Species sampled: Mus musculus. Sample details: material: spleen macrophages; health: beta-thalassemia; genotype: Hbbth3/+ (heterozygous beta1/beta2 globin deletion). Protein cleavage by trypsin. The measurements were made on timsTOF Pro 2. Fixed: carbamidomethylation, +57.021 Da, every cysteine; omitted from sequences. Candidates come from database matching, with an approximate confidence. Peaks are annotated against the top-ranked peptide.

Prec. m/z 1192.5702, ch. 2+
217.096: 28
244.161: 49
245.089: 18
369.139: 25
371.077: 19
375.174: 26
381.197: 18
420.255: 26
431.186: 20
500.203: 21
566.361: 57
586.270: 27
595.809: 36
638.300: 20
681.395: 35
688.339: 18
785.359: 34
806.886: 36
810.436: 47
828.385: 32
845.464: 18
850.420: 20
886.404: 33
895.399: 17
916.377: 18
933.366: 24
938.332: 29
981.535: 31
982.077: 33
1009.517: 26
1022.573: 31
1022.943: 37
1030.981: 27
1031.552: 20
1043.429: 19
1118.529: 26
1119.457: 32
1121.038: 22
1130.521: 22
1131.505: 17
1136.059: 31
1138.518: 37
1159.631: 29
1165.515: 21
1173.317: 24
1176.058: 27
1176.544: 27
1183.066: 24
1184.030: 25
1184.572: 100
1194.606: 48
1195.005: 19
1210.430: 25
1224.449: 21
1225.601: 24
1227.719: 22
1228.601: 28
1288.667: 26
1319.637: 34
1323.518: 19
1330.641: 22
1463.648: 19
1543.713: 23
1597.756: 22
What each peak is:
  431.186 b(4)
  500.203 b(5)-H2O
  566.361 y(4)
  681.395 y(5)
  810.436 y(6)
  1022.573 y(8)
  1119.457 b(10)
  1184.030 p-NH3 2+
Sequence: TSQNSELNNMQDLVEDYKKK [probable, 90%]
Modifications: none | Calculated mass: 2383.1326 Da | Precursor error: -2.8 ppm | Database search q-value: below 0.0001 | Protein: Keratin, type II cytoskeletal 2 epidermal (KRT2, P35908) | Position in protein: 248-267 | Neutral mass: 2383.126 Da | Residues the ladder does not order: T1-N4, S5-M10, Q11-D12, L13-V14, Y17-K20